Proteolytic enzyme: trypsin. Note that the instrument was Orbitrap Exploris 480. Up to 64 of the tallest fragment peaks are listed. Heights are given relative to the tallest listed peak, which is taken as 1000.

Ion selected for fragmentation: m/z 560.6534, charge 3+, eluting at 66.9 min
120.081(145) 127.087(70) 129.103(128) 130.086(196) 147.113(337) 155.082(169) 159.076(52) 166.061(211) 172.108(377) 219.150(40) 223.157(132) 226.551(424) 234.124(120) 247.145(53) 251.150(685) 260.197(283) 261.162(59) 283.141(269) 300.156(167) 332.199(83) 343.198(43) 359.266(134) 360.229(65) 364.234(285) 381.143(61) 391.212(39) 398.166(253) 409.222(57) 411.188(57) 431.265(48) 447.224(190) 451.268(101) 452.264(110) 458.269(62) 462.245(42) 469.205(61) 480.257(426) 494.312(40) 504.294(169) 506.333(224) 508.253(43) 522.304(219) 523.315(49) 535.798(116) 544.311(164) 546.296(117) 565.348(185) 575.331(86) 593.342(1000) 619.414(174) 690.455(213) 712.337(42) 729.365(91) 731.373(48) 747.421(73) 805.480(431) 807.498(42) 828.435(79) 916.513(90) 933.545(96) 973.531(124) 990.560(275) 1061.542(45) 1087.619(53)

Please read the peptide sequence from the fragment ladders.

Precursor record: m/z 560.6534 | charge 3+ | neutral mass 1678.938 Da.

y ions in order from the C-terminus, measured from water plus a proton (19.018):
y1 147.113: +128.095 = K
y2 260.197: +113.084 = L/I
y3 359.266: +99.069 = V
y4 506.333: +147.067 = F
y5 619.414: +113.081 = L/I
y6 690.455: +71.041 = A
y7 805.480: +115.025 = D
y8 933.545: +128.065 = Q
y9 990.560: +57.015 = G
y10 1087.619: +97.059 = P
Whole peptide (MH+) minus the last y ion: 592.33 = an unresolved gap

Start at 1.007 (a proton) and follow the b series from the N-terminus:
b2 251.150: +250.143 = a gap (could be H + L/I, in either order)
b3 364.234: +113.084 = L/I
b4 451.268: +87.034 = S
b5 522.304: +71.036 = A
b6 593.342: +71.038 = A
b8 747.421: +154.079 = a gap (could be G + P, in either order)
b ion 1061.542: +314.121 = a gap (could be Q + W, in either order)

The steps fix [250.143 Da]LSAAPGQDALFVLK, where a mass stands for residues that they leave open. Leu and Ile weigh the same, so both are written L.

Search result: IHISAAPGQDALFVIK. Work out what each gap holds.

The gap of 250.143 is IH, calculated 250.143.
Peptide mass: 1678.941 Da (calculated).

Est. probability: 0.99
Peak labels: 120.08 [imm. F], 127.09 [internal PG-CO], 129.10 [y1-H2O], 130.09 [y1-NH3], 147.11 [y1], 155.08 [internal PG], 159.08 [internal SA], 219.15 [internal FV-CO], 223.16 [a2], 247.15 [internal FV], 251.15 [b2], 260.20 [y2], 261.16 [internal LF], 283.14 [internal PGQ], 300.16 [internal DAL], 332.20 [internal ALF], 343.20 [internal ISAA], 359.27 [y3], 360.23 [internal LFV], 364.23 [b3], 398.17 [internal PGQD], 409.22 [internal HISA], 431.27 [internal ALFV], 447.22 [internal DALF], 451.27 [b4], 458.27 [y8-H2O++], 469.21 [internal PGQDA], 494.31 [a5], 504.29 [b5-H2O], 506.33 [y4], 522.30 [b5], 535.80 [y10-NH3++], 544.31 [y10++], 565.35 [a6], 575.33 [b6-H2O], 593.34 [b6], 619.41 [y5], 690.46 [y6], 747.42 [b8], 805.48 [y7], 916.51 [y8-NH3], 933.55 [y8], 973.53 [y9-NH3], 990.56 [y9], 1061.54 [b11], 1087.62 [y10]